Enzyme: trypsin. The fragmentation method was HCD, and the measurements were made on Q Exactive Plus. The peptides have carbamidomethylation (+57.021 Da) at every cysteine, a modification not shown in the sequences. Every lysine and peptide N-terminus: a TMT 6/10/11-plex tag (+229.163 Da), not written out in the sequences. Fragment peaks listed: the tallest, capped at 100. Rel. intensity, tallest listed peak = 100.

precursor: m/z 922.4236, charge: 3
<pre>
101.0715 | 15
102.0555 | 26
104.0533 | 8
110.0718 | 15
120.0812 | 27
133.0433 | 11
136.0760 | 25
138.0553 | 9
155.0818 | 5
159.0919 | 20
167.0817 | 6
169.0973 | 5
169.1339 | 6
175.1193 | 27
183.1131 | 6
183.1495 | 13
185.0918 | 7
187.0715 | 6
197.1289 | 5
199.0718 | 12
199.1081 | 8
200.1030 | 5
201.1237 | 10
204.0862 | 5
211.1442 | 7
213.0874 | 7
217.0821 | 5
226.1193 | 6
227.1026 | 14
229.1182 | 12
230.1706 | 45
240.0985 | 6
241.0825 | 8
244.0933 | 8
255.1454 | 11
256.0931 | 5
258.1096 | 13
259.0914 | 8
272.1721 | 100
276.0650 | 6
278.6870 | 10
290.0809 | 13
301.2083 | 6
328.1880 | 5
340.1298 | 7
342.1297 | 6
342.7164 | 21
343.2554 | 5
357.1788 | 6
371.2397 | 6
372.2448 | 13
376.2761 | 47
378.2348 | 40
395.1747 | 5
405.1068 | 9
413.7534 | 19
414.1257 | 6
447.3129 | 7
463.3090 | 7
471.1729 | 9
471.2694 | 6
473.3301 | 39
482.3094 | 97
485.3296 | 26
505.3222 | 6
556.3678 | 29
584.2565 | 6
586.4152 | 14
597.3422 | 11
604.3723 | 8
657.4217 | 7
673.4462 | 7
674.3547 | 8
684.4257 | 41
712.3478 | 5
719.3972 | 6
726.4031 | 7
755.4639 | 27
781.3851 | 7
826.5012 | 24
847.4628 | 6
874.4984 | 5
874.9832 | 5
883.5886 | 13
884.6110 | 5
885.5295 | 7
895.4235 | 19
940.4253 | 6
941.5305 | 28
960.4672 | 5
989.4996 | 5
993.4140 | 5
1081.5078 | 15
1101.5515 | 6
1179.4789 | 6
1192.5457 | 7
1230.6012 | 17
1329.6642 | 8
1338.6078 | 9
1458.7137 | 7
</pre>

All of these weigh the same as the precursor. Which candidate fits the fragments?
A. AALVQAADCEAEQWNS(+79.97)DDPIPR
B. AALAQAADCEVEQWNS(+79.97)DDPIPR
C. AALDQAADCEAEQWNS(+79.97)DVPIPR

B, that is, AALAQAADCEVEQWNS(+79.97)DDPIPR. Tally of matched b and y ions: 11 for A, 18 for B and 6 for C.

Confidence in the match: 0.99
Annotated peaks:
175.12 y1+
272.17 y2+
482.31 y4+
597.34 y5+
993.41 y8+
1179.48 y9+
301.21 b1+
372.24 b2+
485.33 b3+
556.37 b4+
684.43 b5+
755.46 b6+
826.50 b7+
941.53 b8+
1101.55 b9+
1230.60 b10+
1329.66 b11+
1458.71 b12+
255.15 y2-NH3+
781.39 y7-H3PO4+
895.42 y8-H3PO4+
1081.51 y9-H3PO4+
1338.61 y11-H3PO4+
183.15 int(PI-CO)
185.09 int(DP-CO)
187.07 int(AD)
200.10 int(AQ)
201.12 int(EV-CO)
211.14 int(PI)
213.09 int(DP)
229.12 int(EV)
240.10 int(EQ-H2O)
258.11 int(EQ)
276.07 int(DC)
290.08 int(CE)
357.18 int(VEQ)
405.11 int(DCE)
101.07 Imm-Q
102.06 Imm-E
133.04 Imm-C(cam)
159.09 Imm-W
230.17 whole tag